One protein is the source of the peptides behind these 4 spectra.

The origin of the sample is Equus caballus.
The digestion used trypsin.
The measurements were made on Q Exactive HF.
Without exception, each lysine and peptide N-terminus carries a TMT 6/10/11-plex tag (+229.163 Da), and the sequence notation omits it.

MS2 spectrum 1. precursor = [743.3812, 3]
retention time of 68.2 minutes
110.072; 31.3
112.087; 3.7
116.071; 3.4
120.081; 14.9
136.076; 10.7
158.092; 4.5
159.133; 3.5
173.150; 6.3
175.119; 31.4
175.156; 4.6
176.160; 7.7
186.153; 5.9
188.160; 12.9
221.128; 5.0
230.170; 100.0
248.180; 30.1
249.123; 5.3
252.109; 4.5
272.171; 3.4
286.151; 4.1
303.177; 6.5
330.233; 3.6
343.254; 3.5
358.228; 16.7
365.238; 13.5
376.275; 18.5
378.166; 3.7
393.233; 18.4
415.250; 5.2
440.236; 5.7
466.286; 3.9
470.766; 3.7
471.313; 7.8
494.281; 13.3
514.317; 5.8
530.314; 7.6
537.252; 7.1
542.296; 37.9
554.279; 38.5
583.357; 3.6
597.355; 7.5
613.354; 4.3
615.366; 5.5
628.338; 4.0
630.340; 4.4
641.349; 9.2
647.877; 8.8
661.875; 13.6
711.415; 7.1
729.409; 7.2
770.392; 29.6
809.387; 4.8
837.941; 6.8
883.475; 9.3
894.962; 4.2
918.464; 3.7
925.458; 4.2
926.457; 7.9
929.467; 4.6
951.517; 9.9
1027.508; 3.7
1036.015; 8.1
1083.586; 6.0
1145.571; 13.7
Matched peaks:
y1	175.119
y2	303.177
y3	440.236
y4	554.279
y7	1083.586
y7(2+)	542.296
y13(2+)	918.464
b1	393.233
b2	494.281
b3	641.349
b4	770.392
b5	883.475
b7	1145.571
b10(2+)	837.941
b11(2+)	894.962
y1-NH3	158.092
y2-NH3	286.151
y4-NH3	537.252
a1	365.238
a2	466.286
a3	613.354
internal-TF-CO	221.128
internal-TF	249.123
internal-NH	252.109
internal-TFE	378.166
internal-DGK	530.314
imm. H	110.072
imm. R-NH3	112.087
imm. F	120.081
imm. Y	136.076
intact tag	230.170
Proposed peptide: YTFEIFDGKDNHQR 99%

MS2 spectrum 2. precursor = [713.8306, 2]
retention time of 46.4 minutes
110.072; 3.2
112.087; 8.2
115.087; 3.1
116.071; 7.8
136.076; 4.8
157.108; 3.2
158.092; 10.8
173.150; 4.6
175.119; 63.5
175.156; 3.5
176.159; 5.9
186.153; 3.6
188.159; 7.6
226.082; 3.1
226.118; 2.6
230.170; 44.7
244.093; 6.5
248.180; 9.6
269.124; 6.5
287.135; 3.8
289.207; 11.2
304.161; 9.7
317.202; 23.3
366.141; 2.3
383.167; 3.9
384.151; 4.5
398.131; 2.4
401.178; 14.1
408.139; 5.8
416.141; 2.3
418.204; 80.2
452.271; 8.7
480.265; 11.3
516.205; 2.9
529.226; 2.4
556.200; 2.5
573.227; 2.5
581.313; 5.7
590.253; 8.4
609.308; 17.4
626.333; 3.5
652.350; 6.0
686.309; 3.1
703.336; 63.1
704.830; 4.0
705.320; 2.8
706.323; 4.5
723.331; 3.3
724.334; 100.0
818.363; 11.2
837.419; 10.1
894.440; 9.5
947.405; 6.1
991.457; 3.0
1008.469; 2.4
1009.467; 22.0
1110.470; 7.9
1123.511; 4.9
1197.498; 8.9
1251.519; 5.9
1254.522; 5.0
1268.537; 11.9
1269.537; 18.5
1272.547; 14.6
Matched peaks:
y1	175.119
y2	304.161
y3	418.204
y5	590.253
y6	703.336
y7	818.363
y8	947.405
y9	1110.470
b1	317.202
b2	480.265
b3	609.308
b4	724.334
b5	837.419
b6	894.440
b7	1009.467
b8	1123.511
y1-H2O	157.108
y1-NH3	158.092
y2-NH3	287.135
y3-NH3	401.178
y4-NH3	516.205
y5-NH3	573.227
y6-NH3	686.309
b4-H2O	706.323
b7-H2O	991.457
a1	289.207
a2	452.271
a3	581.313
precursor-H2O(2+)	704.830
precursor-NH3(2+)	705.320
internal-NE-H2O	226.082
internal-NE	244.093
internal-YED	408.139
internal-GDNE	416.141
imm. R-NH3	112.087
imm. Y	136.076
intact tag	230.170
Proposed peptide: SYEDIGDNER 99%

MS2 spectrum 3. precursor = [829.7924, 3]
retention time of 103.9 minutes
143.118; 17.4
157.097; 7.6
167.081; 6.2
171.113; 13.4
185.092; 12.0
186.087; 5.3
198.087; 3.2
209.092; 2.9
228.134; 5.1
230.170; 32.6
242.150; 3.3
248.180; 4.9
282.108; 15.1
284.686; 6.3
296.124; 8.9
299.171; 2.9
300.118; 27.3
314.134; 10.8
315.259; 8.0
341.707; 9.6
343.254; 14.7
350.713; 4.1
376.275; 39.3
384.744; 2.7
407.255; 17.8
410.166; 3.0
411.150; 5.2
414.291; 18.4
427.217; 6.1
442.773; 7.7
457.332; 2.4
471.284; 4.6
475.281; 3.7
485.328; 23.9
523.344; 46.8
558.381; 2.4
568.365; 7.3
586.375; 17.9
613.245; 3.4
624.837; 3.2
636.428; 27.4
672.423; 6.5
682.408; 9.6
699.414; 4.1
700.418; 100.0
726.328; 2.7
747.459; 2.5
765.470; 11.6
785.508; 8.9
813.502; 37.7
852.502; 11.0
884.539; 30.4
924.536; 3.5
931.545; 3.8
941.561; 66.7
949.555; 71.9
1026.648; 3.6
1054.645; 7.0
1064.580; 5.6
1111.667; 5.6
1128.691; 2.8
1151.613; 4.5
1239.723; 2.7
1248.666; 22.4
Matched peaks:
y1	376.275
y2	523.344
y3	636.428
y4	765.470
y5	852.502
y6	949.555
y6(2+)	475.281
y7	1064.580
y8	1151.613
y9	1248.666
y9(2+)	624.837
b1	343.254
b2	414.291
b3	485.328
b4	586.375
b5	700.418
b6	813.502
b7	884.539
b8	941.561
b9	1054.645
b10	1111.667
b11	1239.723
y4-H2O	747.459
y6-H2O	931.545
b4-H2O	568.365
b5-H2O	682.408
b8-NH3	924.536
a1	315.259
a3	457.332
a4	558.381
a5	672.423
a6	785.508
a9	1026.648
internal-GI-CO	143.118
internal-PS-CO	157.097
internal-PS-H2O	167.081
internal-GI	171.113
internal-PS	185.092
internal-GQ	186.087
internal-NL	228.134
internal-LAG	242.150
internal-PSD-H2O	282.108
internal-PSE-H2O	296.124
internal-NLA	299.171
internal-PSD	300.118
internal-PSE	314.134
internal-PSEL	427.217
internal-PSDPSE	613.245
intact tag	230.170
Proposed peptide: IAATNLAGIGQPSDPSELFK 99%

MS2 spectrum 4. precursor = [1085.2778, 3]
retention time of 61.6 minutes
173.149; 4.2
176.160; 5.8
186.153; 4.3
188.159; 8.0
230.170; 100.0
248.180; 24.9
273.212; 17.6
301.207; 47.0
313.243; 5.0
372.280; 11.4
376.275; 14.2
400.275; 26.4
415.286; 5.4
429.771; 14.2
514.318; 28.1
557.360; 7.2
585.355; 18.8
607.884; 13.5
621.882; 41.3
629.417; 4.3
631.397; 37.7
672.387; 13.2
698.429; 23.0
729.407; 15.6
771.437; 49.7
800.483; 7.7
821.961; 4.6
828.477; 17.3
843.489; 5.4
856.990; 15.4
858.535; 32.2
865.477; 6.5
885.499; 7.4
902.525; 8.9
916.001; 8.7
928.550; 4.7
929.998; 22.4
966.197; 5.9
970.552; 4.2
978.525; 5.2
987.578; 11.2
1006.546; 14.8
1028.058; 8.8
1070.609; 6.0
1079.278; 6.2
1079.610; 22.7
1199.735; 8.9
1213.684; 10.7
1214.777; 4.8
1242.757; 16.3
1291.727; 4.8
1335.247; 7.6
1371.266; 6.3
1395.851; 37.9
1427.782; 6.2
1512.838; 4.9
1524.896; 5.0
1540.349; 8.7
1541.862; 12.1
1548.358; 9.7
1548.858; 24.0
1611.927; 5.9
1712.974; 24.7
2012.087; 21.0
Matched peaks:
y1	376.275
y4	631.397
y6	858.535
y6(2+)	429.771
y7	987.578
y9	1199.735
y11	1395.851
y11(2+)	698.429
y12	1524.896
y13	1611.927
y14	1712.974
y14(2+)	856.990
y17	2012.087
y17(2+)	1006.546
y19(2+)	1213.684
y21(2+)	1291.727
y22(2+)	1335.247
y24(2+)	1427.782
b1	301.207
b2	400.275
b3	514.318
b4	585.355
b5	672.387
b6	729.407
b7	828.477
b8	885.499
b9	1242.757
b9(2+)	621.882
b12	1541.862
b12(2+)	771.437
b13(2+)	821.961
b14(2+)	865.477
b15(2+)	929.998
b16(2+)	978.525
b17(2+)	1028.058
y7-NH3	970.552
a1	273.212
a2	372.280
a4	557.360
a7	800.483
precursor-H2O(3+)	1079.278
precursor-NH3(3+)	1079.610
internal-GK	415.286
intact tag	230.170
Proposed peptide: AVNASGVGKPSDTSEPVLVEARPGTK 99%

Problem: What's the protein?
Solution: Myomesin 2 (MYOM2, F7AS17).

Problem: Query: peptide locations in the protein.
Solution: IAATNLAGIGQPSDPSELFK (785-804), AVNASGVGKPSDTSEPVLVEARPGTK (889-914), SYEDIGDNER (946-955), YTFEIFDGKDNHQR (1327-1340).

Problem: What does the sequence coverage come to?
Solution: Coverage: 70 of 1488 residues, 5%.